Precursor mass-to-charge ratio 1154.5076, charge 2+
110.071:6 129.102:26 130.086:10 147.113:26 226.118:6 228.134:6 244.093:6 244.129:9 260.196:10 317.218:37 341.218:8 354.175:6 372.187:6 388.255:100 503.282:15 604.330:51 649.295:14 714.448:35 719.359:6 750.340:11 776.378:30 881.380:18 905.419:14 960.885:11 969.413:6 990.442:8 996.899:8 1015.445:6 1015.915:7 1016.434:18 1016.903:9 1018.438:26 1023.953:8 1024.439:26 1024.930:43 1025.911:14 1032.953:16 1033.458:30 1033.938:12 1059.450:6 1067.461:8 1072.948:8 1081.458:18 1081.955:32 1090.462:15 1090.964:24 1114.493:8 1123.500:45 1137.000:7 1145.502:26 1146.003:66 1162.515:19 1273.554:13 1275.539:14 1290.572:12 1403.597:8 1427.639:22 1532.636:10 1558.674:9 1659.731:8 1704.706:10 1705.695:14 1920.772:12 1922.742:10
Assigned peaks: nothing assigned
Candidate: unidentified

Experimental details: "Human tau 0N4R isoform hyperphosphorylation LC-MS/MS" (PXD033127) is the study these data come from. Organism of origin: Homo sapiens. Sample details: material: recombinant tau 0N4R protein; genotype: wild type tau; treatment: PKA then SAPK4 phosphorylation. Proteins were proteolysed with trypsin. Note that the instrument was Q Exactive.